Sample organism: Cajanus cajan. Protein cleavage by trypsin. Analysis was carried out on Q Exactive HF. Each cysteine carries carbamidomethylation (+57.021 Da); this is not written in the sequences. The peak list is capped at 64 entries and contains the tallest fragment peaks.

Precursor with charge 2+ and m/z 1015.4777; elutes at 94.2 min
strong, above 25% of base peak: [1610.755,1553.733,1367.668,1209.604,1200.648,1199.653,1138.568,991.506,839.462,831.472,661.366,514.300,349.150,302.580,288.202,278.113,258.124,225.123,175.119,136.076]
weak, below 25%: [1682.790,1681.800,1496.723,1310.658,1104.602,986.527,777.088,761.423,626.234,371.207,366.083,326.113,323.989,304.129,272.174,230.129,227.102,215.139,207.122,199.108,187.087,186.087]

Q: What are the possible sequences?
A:
#1 YNAAGGEGTAFCGIFPEIR, 99%

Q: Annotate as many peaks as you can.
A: b2 = 278.113, y4 = 514.300, y12 = 1367.668, y15 = 1610.755, Y immonium = 136.076, y5 = 661.366, y9 = 1138.568, y1 = 175.119, y10 = 1209.604, b3 = 349.150, y8 = 991.506, y2 = 288.202, y7 = 831.472, y14 = 1553.733, y13 = 1496.723, internal-PE = 227.102, y16 isotope = 1682.790, y11 = 1310.658, y16 = 1681.800, internal-PE-CO = 199.108, internal-NA = 186.087

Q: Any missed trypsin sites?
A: None were missed.

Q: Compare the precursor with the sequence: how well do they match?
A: The calculated value is m/z 1015.4755, and the resulting error is +2.2 ppm.

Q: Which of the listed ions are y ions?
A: y1, y2, y4, y5, y7, y8, y9, y10, y11, y12, y13, y14, y15 and y16.

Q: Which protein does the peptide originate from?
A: Nuclear pore complex protein Nup155 family (KK1_016018, A0A151T3B0), residues 74 to 92.